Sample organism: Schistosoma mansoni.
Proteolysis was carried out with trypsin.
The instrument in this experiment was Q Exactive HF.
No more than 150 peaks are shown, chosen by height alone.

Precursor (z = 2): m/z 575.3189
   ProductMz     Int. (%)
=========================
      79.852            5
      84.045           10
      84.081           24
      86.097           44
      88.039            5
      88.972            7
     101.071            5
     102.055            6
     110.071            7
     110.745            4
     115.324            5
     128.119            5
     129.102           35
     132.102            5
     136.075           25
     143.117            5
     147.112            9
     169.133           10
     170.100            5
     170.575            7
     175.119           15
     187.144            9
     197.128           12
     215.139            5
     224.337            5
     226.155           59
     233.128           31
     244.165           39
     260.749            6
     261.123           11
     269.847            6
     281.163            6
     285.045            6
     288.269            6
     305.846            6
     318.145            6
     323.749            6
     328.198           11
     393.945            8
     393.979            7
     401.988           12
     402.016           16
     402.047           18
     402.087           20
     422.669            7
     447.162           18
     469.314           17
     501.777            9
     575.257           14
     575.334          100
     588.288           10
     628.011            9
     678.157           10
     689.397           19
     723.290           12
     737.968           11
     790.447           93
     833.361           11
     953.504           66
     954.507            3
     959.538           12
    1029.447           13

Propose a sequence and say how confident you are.
VPYTGYPKPK
Confidence: 99%

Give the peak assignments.
  84.081 immonium K-NH3
  129.102 y(1)-H2O
  136.075 immonium Y
  147.112 y(1)
  169.133 a(2)
  197.128 b(2)
  226.155 y(2)-H2O
  244.165 y(2)
  318.145 internal GYP
  469.314 y(4)
  689.397 y(6)
  790.447 y(7)
  953.504 y(8)
  954.507 y(8) iso1

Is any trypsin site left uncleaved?
No, none.

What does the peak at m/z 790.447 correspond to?
m/z 790.447 is identified as y(7), representing the last 7 residues (TGYPKPK), charge 1+.

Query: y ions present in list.
y1, y2, y4, y6, y7 and y8.